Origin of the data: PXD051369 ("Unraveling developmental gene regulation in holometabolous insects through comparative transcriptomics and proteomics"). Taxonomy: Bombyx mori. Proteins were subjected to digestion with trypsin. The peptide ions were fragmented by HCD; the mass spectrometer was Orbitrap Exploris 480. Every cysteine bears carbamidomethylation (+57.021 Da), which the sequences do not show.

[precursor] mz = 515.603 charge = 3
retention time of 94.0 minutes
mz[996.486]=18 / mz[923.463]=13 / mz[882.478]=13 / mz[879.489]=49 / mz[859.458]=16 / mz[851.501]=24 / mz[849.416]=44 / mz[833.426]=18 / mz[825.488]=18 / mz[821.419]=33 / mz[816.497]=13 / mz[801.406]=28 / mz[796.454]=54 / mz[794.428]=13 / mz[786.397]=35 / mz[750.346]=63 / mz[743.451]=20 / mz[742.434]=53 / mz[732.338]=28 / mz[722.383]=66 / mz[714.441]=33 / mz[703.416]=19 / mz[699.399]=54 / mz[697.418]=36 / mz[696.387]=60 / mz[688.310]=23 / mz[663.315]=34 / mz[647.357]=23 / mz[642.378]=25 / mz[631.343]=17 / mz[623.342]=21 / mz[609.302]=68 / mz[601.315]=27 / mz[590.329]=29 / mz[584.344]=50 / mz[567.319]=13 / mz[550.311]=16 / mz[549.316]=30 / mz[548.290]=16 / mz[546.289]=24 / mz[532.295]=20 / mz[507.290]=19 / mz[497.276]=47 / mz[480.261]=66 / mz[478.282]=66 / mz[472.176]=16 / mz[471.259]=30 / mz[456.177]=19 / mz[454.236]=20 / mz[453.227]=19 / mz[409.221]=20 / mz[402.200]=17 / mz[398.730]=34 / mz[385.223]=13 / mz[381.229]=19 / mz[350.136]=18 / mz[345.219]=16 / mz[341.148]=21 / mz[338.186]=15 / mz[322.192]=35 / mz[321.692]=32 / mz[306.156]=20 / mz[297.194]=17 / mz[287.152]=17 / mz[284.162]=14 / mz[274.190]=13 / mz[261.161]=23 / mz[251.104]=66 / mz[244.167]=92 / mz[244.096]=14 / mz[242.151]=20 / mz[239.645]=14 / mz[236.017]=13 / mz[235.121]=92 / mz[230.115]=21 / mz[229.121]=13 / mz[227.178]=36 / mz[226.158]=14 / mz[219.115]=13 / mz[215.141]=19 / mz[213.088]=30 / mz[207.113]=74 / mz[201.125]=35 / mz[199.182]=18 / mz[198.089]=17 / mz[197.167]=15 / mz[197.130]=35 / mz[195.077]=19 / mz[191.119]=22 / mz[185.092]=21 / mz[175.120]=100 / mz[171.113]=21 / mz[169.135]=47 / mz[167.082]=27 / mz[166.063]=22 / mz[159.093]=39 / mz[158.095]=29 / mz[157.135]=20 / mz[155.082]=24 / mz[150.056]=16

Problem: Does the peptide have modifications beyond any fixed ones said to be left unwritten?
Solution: No, there is none to report.

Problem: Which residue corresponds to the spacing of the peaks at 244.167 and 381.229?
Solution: The gap comes to 137.062. The residue that fits is histidine (H), residue mass 137.059.

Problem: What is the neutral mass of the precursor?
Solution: Neutral mass: 1543.787 Da; formula: (m/z − 1.00728) × 3.

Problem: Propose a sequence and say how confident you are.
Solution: DYLRDSVFAPHPK (99%)

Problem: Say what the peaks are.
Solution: 244.167 (y2), 381.229 (y3), 191.119 (y3++), 478.282 (y4), 239.645 (y4++), 549.316 (y5), 696.387 (y6), 882.478 (y8), 548.290 (b4), 663.315 (b5), 750.346 (b6), 849.416 (b7), 996.486 (b8), 226.158 (y2-H2O), 532.295 (y5-NH3), 732.338 (b6-H2O), 251.104 (a2), 821.419 (a7), 306.156 (internal-APH), 385.223 (internal-LRD), 453.227 (internal-FAPH)